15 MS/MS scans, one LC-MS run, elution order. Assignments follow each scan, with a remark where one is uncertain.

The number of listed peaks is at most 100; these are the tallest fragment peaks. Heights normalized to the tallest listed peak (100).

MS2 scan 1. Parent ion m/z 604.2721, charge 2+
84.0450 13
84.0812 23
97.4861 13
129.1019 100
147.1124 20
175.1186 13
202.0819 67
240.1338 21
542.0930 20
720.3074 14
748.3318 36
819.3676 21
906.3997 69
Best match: SNVSANNNSGSR as its M+1 isotope
Posterior probability: 85%
Runners-up: -
Molecular formula: C44H75N19O21; Species: Macaca mulatta
Annotation: [(175.1186, "y1"), (202.0819, "b2"), (748.3318, "y7"), (819.3676, "y8"), (906.3997, "y9")]

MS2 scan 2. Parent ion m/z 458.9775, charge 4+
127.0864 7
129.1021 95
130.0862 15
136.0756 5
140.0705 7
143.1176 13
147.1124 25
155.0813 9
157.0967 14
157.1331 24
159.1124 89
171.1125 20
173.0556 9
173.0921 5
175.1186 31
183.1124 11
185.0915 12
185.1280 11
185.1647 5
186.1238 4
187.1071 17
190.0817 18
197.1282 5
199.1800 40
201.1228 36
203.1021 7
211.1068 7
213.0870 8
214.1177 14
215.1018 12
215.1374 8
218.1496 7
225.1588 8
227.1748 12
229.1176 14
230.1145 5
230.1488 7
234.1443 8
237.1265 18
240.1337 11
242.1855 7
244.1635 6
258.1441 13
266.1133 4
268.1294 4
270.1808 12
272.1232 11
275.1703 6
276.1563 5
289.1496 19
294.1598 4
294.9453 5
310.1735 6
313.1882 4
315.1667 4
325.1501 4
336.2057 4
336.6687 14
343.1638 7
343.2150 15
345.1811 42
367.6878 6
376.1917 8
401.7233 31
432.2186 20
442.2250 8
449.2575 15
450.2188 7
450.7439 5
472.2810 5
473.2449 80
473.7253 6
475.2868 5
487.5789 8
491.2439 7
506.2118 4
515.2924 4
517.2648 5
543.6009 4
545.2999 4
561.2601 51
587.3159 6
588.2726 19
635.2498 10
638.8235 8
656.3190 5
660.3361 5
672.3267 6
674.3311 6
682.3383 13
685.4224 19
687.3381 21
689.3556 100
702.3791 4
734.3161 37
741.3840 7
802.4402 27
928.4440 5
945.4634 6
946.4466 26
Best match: SVEGPSTTKPDN[Deamidated]KEQSK
Posterior probability: 95%
Runners-up: -
Molecular formula: C75H125N21O32; Precursor mass error: +0.5 ppm
Annotation: [(129.1021, "y1-H2O"), (130.0862, "y1-NH3"), (147.1124, "y1"), (159.1124, "a2"), (173.0921, "y3-NH3^2"), (187.1071, "b2"), (234.1443, "y2"), (310.1735, "y5^2"), (367.6878, "y6^2"), (473.7253, "y8^2"), (487.5789, "y13^3"), (491.2439, "y4"), (638.8235, "y11^2"), (682.3383, "y12^2"), (928.4440, "y8-H2O"), (946.4466, "y8")]

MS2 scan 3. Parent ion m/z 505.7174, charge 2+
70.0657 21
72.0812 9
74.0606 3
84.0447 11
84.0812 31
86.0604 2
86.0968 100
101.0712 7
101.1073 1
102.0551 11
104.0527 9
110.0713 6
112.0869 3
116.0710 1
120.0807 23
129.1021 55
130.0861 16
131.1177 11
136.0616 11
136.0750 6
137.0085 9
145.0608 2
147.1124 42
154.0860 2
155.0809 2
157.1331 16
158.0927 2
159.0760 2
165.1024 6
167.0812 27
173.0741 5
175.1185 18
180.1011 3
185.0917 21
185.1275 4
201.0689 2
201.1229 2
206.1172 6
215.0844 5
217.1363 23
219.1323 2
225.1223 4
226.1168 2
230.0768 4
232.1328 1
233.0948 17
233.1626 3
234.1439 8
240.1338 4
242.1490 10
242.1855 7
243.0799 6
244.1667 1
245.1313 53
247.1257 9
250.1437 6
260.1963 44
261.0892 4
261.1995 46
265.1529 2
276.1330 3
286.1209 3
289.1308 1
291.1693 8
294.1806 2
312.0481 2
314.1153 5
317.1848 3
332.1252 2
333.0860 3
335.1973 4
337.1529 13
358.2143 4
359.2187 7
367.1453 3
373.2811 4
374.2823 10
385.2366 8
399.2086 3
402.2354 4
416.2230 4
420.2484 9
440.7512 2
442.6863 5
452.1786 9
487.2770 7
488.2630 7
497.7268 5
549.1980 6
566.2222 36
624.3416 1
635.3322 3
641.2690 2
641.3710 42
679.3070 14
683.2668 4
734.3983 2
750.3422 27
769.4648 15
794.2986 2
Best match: EMAINDCSK
Posterior probability: 99%
Runners-up: -
Molecular formula: C39H67N11O16S2; Precursor mass error: -0.6 ppm
Annotation: [(84.0447, "imm E-H2O"), (84.0812, "imm K-NH3"), (86.0968, "imm L/I"), (101.1073, "imm K"), (102.0551, "a1"), (104.0527, "imm M"), (129.1021, "y1-H2O"), (130.0861, "y1-NH3"), (147.1124, "y1"), (233.0948, "a2"), (234.1439, "y2"), (243.0799, "b2-H2O"), (261.0892, "b2"), (314.1153, "b3-H2O"), (332.1252, "b3"), (333.0860, "internal NDC"), (337.1529, "y3"), (452.1786, "y4"), (549.1980, "y5-NH3"), (566.2222, "y5"), (679.3070, "y6"), (750.3422, "y7")]

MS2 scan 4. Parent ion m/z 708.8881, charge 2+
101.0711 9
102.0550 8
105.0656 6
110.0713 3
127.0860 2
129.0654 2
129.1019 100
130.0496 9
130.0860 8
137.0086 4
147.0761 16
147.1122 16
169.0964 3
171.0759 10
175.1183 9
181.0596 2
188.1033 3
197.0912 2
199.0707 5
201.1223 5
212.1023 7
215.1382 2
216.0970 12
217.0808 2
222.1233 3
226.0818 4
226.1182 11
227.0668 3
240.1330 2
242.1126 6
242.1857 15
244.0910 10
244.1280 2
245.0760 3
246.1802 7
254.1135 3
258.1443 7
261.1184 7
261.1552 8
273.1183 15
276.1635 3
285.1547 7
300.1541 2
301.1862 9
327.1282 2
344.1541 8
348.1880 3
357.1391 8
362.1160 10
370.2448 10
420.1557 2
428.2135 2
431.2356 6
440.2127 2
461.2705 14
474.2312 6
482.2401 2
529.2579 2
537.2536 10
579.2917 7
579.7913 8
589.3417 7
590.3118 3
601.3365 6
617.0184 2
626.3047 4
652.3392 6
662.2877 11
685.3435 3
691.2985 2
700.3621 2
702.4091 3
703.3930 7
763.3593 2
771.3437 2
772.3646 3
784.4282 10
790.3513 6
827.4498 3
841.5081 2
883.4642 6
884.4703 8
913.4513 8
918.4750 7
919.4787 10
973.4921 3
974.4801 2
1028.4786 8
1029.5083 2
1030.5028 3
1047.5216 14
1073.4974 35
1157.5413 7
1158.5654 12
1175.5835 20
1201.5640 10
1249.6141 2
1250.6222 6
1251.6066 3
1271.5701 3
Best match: LKQQSELQ[Deamidated]SQVK
Posterior probability: 98%
Runners-up: -
Molecular formula: C60H105N17O22; Precursor mass error: -0.3 ppm
Annotation: [(101.0711, "imm Q"), (102.0550, "imm E"), (129.1019, "y1-H2O"), (130.0860, "y1-NH3"), (147.1122, "y1"), (242.1857, "b2"), (246.1802, "y2"), (344.1541, "internal QQS"), (370.2448, "b3"), (461.2705, "y4"), (579.2917, "y10-H2O^2"), (579.7913, "y10-NH3^2"), (590.3118, "y5"), (652.3392, "y11^2"), (700.3621, "precursor-NH3^2"), (703.3930, "y6"), (827.4498, "b7"), (919.4787, "y8"), (1029.5083, "y9-H2O"), (1030.5028, "y9-NH3"), (1047.5216, "y9"), (1158.5654, "y10-NH3"), (1175.5835, "y10")]

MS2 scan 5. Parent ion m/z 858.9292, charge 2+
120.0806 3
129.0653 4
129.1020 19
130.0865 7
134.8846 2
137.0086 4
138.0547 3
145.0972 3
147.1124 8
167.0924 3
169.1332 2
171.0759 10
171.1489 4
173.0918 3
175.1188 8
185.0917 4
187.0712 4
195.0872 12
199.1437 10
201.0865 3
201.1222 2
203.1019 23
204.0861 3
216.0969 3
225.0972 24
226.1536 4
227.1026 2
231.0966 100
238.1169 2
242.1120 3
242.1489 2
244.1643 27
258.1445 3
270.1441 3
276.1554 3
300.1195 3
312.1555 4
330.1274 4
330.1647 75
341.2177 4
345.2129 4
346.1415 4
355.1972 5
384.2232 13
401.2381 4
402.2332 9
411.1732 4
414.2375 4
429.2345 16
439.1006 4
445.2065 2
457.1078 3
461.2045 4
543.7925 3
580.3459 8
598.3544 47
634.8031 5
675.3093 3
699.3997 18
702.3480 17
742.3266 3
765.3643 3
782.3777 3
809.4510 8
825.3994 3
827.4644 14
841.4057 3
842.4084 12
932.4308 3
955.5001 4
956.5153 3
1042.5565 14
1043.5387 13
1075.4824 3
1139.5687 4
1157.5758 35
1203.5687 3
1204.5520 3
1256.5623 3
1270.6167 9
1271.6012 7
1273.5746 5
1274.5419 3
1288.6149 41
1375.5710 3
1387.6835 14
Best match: TEVVMNSQ[Deamidated]QTPVGTPK
Posterior probability: 55%
Runners-up: TEVVMN[Deamidated]SQQTPVGTPK (prob. 45%)
The fragments leave the site open.
Annotation, taking the likeliest candidate: [(129.1020, "y1-H2O"), (130.0865, "y1-NH3"), (147.1124, "y1"), (171.1489, "internal VV-CO"), (199.1437, "internal VV"), (203.1019, "a2"), (226.1536, "y2-H2O"), (231.0966, "b2"), (244.1643, "y2"), (258.1445, "internal VGT"), (312.1555, "b3-H2O"), (330.1647, "b3"), (345.2129, "y3"), (355.1972, "internal TPVG"), (384.2232, "y4-H2O"), (401.2381, "a4"), (402.2332, "y4"), (414.2375, "y8^2"), (429.2345, "b4"), (580.3459, "y6-H2O"), (598.3544, "y6"), (699.3997, "y7"), (809.4510, "y8-H2O"), (827.4644, "y8"), (1043.5387, "y10"), (1139.5687, "y11-H2O"), (1157.5758, "y11"), (1270.6167, "y12-H2O"), (1271.6012, "y12-NH3"), (1288.6149, "y12"), (1387.6835, "y13")]

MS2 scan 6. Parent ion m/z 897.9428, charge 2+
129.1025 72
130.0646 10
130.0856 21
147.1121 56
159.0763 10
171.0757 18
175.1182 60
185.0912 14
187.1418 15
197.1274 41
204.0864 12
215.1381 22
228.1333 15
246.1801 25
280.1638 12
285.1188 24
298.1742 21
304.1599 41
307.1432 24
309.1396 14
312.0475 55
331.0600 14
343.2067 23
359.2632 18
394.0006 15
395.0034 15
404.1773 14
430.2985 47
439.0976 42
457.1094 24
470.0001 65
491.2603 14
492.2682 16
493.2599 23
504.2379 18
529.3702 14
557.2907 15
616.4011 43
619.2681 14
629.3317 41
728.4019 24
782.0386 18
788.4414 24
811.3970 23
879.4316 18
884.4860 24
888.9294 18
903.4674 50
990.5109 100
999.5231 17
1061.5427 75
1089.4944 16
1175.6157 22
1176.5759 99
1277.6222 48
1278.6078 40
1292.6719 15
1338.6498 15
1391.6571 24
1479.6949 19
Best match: LTTSNTDASDGDSVALVK as its M+1 isotope
Posterior probability: 99%
Runners-up: -
Molecular formula: C73H124N20O32
Annotation: [(129.1025, "y1-H2O"), (130.0856, "y1-NH3"), (147.1121, "y1"), (159.0763, "internal AS"), (187.1418, "a2"), (197.1274, "b2-H2O"), (215.1381, "b2"), (246.1801, "y2"), (298.1742, "b3-H2O"), (359.2632, "y3"), (404.1773, "internal TTSN"), (430.2985, "y4"), (529.3702, "y5"), (616.4011, "y6"), (788.4414, "y8"), (888.9294, "precursor-NH3^2"), (903.4674, "y9"), (990.5109, "y10"), (1061.5427, "y11"), (1176.5759, "y12"), (1277.6222, "y13"), (1391.6571, "y14")]

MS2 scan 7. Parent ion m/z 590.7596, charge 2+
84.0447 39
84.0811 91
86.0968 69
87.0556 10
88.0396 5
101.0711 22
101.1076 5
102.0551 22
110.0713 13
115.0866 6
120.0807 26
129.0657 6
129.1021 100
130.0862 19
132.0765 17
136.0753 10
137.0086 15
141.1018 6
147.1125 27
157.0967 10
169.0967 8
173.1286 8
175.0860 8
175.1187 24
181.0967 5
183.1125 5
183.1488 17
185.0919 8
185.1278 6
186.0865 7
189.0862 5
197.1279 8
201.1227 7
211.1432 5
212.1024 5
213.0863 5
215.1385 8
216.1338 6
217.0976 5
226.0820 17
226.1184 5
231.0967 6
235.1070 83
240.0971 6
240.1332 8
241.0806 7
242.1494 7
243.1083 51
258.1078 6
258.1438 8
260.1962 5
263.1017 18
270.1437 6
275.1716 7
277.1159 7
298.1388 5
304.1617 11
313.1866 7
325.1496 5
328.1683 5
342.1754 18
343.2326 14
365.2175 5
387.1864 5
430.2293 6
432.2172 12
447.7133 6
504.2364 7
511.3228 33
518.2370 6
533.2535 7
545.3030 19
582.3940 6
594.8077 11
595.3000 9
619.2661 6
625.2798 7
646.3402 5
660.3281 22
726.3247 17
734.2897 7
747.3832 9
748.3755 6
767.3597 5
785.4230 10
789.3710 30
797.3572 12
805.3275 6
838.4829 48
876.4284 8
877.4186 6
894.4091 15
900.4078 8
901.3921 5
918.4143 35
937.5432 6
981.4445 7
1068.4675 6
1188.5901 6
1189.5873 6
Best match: DFQ[Deamidated]EDLQER
Posterior probability: 99%
Runners-up: -
Molecular formula: C49H73N13O21; Precursor mass error: +0.2 ppm; Species: Macaca mulatta
Annotation: [(84.0447, "imm E-H2O"), (86.0968, "imm L/I"), (88.0396, "a1"), (101.0711, "imm Q"), (102.0551, "imm E"), (120.0807, "imm F"), (175.1187, "y1"), (235.1070, "a2"), (263.1017, "b2"), (304.1617, "y2"), (432.2172, "y3"), (545.3030, "y4"), (660.3281, "y5"), (789.3710, "y6"), (900.4078, "y7-H2O"), (901.3921, "y7-NH3"), (918.4143, "y7")]

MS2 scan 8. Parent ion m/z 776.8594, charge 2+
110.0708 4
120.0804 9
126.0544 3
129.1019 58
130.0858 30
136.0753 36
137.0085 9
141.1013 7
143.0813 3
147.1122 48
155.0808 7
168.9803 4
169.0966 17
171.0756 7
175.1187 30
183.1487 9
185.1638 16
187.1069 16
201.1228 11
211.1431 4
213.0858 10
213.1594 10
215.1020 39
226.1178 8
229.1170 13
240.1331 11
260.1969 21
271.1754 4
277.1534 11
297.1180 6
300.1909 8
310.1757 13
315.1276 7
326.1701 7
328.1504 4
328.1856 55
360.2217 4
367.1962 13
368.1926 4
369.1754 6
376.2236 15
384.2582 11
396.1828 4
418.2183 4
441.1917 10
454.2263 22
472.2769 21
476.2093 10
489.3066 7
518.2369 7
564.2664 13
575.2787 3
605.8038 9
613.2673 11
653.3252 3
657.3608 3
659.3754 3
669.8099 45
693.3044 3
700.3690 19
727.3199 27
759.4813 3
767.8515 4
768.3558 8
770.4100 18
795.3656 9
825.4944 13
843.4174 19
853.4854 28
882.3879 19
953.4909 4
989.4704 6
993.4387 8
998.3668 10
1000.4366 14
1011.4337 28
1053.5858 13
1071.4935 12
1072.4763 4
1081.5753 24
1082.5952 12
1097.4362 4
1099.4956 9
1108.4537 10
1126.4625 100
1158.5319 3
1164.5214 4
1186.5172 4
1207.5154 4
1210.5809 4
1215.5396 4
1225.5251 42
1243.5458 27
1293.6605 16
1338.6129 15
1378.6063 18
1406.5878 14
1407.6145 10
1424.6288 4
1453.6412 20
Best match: none found

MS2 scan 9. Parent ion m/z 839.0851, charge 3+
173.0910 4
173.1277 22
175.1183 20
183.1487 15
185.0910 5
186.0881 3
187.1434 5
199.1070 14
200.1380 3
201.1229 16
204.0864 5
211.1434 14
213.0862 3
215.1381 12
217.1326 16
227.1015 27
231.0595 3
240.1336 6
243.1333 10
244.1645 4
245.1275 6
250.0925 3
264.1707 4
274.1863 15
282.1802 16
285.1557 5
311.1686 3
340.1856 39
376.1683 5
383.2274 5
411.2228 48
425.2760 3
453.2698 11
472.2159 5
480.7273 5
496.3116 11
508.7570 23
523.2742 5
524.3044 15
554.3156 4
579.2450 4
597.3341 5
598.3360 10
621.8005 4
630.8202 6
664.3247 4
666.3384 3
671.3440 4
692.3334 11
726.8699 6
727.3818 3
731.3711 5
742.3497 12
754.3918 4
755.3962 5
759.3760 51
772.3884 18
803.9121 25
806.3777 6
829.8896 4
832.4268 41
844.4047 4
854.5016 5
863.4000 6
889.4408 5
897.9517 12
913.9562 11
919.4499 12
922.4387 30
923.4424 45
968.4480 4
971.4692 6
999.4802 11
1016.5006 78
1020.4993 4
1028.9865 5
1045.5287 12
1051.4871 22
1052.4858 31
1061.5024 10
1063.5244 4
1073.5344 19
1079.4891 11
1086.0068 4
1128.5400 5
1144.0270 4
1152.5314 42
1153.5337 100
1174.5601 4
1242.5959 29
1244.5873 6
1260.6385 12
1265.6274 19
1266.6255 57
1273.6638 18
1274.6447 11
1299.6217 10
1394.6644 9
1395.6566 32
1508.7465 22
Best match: no peptide assigned

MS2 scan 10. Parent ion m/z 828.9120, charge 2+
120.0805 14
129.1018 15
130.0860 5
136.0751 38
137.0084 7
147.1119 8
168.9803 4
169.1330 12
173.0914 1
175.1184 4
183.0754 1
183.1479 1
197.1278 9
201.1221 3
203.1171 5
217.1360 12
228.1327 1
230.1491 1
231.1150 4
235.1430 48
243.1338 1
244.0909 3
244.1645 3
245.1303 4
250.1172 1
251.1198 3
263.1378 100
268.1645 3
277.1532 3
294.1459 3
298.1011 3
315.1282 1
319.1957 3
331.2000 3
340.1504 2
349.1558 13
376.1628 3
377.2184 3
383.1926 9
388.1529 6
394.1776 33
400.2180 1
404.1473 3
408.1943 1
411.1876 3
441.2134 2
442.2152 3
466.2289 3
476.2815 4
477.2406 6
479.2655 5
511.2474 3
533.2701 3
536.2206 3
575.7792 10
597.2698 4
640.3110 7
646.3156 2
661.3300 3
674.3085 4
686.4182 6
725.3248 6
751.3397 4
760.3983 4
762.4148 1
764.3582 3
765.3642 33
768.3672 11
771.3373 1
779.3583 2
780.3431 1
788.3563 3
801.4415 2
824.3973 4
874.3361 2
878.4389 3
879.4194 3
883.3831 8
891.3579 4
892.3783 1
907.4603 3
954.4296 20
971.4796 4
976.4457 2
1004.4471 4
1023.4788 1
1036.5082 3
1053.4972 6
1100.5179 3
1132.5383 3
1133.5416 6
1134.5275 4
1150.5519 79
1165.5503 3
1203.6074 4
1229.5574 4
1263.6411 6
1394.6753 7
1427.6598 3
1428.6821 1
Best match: YVMLPVADQYNCIK
Posterior probability: 99%
Runners-up: -
Molecular formula: C75H117N17O21S2; Precursor mass error: +2.6 ppm
Annotation: [(129.1018, "y1-H2O"), (130.0860, "y1-NH3"), (136.0751, "imm Y"), (147.1119, "y1"), (169.1330, "internal PV-CO"), (197.1278, "internal PV"), (231.1150, "internal VM"), (235.1430, "a2"), (244.0909, "internal DQ"), (245.1303, "b2-H2O"), (263.1378, "b2"), (268.1645, "internal PVA"), (315.1282, "internal ADQ"), (376.1628, "b3-H2O"), (383.1926, "internal PVAD"), (394.1776, "b3"), (511.2474, "internal PVADQ"), (575.7792, "y10^2"), (640.3110, "y5"), (674.3085, "internal PVADQY"), (751.3397, "y6-NH3"), (768.3672, "y6"), (954.4296, "y8"), (1053.4972, "y9"), (1132.5383, "y10-H2O"), (1150.5519, "y10"), (1263.6411, "y11"), (1394.6753, "y12")]

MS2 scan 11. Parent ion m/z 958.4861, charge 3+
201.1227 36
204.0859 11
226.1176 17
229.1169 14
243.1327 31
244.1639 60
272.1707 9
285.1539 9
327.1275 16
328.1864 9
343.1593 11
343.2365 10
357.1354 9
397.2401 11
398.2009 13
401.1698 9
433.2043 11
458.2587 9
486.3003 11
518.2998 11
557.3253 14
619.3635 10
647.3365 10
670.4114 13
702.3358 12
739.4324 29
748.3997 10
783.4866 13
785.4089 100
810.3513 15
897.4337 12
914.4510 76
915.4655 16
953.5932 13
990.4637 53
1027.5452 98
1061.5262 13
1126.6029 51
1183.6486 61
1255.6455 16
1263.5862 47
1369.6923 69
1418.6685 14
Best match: LGKPQSATDYSDPDNVDDGLLIVDVPK as its M+2 isotope
Posterior probability: 90%
Runners-up: -
Molecular formula: C125H199N31O46
Annotation: [(244.1639, "y2"), (327.1275, "internal PDN"), (328.1864, "internal IVD"), (343.2365, "y3"), (458.2587, "y4"), (557.3253, "y5"), (670.4114, "y6"), (783.4866, "y7"), (897.4337, "y17-NH3^2"), (953.5932, "y9"), (1061.5262, "b10"), (1183.6486, "y11"), (1263.5862, "b12")]

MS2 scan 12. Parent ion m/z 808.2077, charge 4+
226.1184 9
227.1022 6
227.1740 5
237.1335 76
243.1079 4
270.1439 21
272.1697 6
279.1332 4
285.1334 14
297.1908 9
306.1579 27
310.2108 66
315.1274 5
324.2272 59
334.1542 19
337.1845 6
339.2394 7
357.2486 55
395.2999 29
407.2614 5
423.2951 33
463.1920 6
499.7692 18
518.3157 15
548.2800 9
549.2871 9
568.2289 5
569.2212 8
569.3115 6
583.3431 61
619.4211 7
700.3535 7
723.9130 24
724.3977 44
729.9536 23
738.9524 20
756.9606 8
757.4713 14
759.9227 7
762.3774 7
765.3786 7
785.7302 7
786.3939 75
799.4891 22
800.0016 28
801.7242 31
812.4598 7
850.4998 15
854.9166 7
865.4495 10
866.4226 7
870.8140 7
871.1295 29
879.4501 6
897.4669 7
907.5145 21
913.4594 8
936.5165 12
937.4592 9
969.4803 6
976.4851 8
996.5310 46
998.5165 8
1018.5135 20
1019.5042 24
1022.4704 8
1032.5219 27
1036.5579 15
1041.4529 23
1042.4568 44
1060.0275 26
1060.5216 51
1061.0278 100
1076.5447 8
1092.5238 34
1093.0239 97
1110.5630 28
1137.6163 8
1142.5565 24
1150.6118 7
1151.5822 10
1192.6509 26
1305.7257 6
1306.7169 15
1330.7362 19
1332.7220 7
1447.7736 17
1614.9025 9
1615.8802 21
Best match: VPIIPVPLKDQDSLVPAPAKDQ[Deamidated]GPAVPEPLK
Posterior probability: 90%
Runners-up: -
Molecular formula: C149H245N35O44; Precursor mass error: +0.2 ppm
Annotation: [(226.1184, "internal GPA"), (297.1908, "internal PAK"), (310.2108, "b3"), (324.2272, "internal PII"), (337.1845, "internal PAPA"), (339.2394, "y3-H2O"), (357.2486, "y3"), (395.2999, "a4"), (407.2614, "internal IPVP"), (423.2951, "b4"), (583.3431, "y5"), (619.4211, "b6"), (724.3977, "y14^2"), (759.9227, "y15^2"), (850.4998, "y8"), (871.1295, "y25^3"), (907.5145, "y9"), (936.5165, "y27^3"), (1036.5579, "y10"), (1151.5822, "y11"), (1332.7220, "y13-H2O"), (1447.7736, "y14"), (1615.8802, "y16")]

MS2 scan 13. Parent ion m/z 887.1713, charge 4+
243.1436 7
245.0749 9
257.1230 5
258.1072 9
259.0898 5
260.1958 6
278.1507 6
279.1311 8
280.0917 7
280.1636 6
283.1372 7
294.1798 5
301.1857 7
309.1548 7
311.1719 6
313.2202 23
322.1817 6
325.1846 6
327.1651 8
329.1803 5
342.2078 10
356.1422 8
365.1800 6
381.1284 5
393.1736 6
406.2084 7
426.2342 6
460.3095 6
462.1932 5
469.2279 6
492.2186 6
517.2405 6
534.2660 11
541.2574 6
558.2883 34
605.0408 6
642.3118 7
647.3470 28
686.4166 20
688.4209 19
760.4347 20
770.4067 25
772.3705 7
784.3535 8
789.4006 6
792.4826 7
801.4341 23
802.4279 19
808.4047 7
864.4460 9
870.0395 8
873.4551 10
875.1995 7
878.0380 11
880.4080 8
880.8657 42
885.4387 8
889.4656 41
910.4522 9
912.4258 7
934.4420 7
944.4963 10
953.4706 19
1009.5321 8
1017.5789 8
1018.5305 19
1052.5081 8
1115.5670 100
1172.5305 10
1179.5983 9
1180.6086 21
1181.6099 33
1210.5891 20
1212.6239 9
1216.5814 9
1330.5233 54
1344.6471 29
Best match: GDSPSESTGNGPPHLAHPNLDTFTPEELLQQMK as its M+1 isotope
Posterior probability: 55%
Runners-up: GDSPSESTGN[Deamidated]GPPHLAHPNLDTFTPEELLQQMK (prob. 25%)
Deamidation and a 13C precursor both add about 1 Da.
Annotation, taking the likeliest candidate: [(278.1507, "y2"), (325.1846, "internal PNL"), (356.1422, "internal PEE"), (406.2084, "y3"), (469.2279, "internal PEEL"), (517.2405, "y4-NH3"), (534.2660, "y4"), (541.2574, "internal PNLDT"), (558.2883, "y9^2"), (647.3470, "y5"), (760.4347, "y6"), (889.4656, "y7"), (1018.5305, "y8"), (1115.5670, "y9")]

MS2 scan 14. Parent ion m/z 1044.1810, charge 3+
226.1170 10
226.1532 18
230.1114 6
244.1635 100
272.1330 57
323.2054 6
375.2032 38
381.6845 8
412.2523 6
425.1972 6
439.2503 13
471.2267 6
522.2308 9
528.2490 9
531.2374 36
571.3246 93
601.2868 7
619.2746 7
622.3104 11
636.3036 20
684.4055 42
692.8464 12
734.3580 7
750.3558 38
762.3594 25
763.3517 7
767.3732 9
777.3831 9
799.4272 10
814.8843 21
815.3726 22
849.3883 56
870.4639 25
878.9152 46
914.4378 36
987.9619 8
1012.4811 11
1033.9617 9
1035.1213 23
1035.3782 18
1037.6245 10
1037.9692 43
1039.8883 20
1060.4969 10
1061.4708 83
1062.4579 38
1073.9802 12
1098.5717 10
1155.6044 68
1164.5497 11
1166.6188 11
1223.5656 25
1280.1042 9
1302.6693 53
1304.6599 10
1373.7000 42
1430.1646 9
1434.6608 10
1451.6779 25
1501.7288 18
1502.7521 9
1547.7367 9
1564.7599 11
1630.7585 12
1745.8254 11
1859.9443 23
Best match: RN[Deamidated]GAAGPHSPDPLLDEQAFGDLADLPVMPK as its M+1 isotope
Posterior probability: 90%
Runners-up: -
Molecular formula: C137H213N37O45S; Species: Macaca mulatta
Annotation: [(226.1170, "internal AGP"), (226.1532, "y2-H2O"), (244.1635, "y2"), (272.1330, "b2"), (375.2032, "y3"), (381.6845, "b8^2"), (425.1972, "b9^2"), (439.2503, "internal DPLL"), (471.2267, "b5"), (522.2308, "b11-H2O^2"), (528.2490, "b6"), (531.2374, "b11^2"), (571.3246, "y5"), (636.3036, "b13^2"), (684.4055, "y6"), (692.8464, "b14^2"), (734.3580, "a8"), (750.3558, "b15^2"), (762.3594, "b8"), (799.4272, "y7"), (814.8843, "b16^2"), (849.3883, "b9"), (870.4639, "y8"), (878.9152, "b17^2"), (914.4378, "b18^2"), (987.9619, "b19^2"), (1061.4708, "b11"), (1073.9802, "b21^2"), (1098.5717, "y10"), (1155.6044, "y11"), (1223.5656, "b24^2"), (1280.1042, "b25^2"), (1302.6693, "y12"), (1373.7000, "y13"), (1434.6608, "b28-H2O^2"), (1745.8254, "y16")]

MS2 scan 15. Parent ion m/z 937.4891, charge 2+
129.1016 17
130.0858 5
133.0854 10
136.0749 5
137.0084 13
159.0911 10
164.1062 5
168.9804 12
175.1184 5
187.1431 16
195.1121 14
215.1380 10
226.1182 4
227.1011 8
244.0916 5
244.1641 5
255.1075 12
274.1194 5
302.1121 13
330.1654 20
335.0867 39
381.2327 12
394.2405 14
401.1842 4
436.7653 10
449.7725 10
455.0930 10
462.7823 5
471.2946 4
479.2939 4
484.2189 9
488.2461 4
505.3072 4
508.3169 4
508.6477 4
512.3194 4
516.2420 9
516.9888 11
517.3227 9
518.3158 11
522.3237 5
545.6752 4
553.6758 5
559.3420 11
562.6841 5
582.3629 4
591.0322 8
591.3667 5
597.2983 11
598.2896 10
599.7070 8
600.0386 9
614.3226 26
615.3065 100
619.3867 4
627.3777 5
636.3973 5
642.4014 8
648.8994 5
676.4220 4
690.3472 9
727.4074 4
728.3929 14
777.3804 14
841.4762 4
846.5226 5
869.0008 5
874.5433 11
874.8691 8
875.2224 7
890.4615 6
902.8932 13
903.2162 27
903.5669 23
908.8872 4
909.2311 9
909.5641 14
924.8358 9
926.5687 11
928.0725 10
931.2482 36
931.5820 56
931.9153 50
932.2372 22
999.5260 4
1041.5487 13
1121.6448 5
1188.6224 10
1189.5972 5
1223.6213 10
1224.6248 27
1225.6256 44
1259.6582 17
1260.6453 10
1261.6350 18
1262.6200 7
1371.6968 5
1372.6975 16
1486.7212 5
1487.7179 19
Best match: TIDWVAFAEIIPQNQ[Deamidated]K
Posterior probability: 50%
Runners-up: TIDWVAFAEIIPQ[Deamidated]NQK (prob. 30%); TIDWVAFAEIIPQN[Deamidated]QK (prob. 15%)
The fragments leave the site open.
Annotation, taking the likeliest candidate: [(129.1016, "y1-H2O"), (130.0858, "y1-NH3"), (159.0911, "imm W"), (187.1431, "a2"), (215.1380, "b2"), (330.1654, "b3"), (488.2461, "a4"), (516.2420, "b4"), (597.2983, "b5-H2O"), (598.2896, "y5-NH3"), (615.3065, "b5"), (728.3929, "y6"), (841.4762, "y7"), (1041.5487, "y9"), (1188.6224, "y10"), (1259.6582, "b11")]

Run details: Organisms in this study: Macaca mulatta and Rattus norvegicus. Experimental condition: material: dorsolateral prefrontal cortex; time: 15.5 years of age; age group: young; extract: heat-stable fraction, total lysate (unenriched). The sample was digested using trypsin. Acquired on Q Exactive.